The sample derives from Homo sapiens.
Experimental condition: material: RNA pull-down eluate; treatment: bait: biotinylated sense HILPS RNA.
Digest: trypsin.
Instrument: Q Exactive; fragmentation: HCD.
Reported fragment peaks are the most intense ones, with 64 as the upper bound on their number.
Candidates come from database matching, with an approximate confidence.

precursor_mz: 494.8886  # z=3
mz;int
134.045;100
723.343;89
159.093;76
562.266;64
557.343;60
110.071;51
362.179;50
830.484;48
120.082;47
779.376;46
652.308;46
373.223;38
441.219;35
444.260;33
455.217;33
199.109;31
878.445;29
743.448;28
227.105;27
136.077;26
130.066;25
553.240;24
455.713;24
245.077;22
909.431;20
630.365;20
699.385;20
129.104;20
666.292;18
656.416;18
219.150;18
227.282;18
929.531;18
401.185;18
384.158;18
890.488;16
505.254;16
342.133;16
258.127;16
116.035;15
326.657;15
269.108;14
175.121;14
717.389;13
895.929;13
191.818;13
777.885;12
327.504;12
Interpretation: HMFHVAWVDPED
Confidence: 99%
Mods: none; Calculated monoisotopic mass: 1481.6398 Da; Matched intensity: 54%; Backbone bonds with an ion: 7 of 11; Residues the ladder does not order: H1-M2, F3-H4, V8-D9, P10-E11
Annotated peaks:
- 134.045: y1
- 269.108: b2
- 553.240: b4
- 652.308: b5
- 326.657: b5²⁺
- 723.343: b6
- 362.179: b6²⁺
- 909.431: b7
- 455.217: b7²⁺
- 562.266: b9²⁺
- 116.035: y1-H2O
- 245.077: y2-H2O
- 342.133: y3-H2O
- 199.109: internal PE-CO
- 227.105: internal PE
- 258.127: internal AW
- 401.185: internal WVD
- 110.071: immonium H
- 120.082: immonium F
- 159.093: immonium W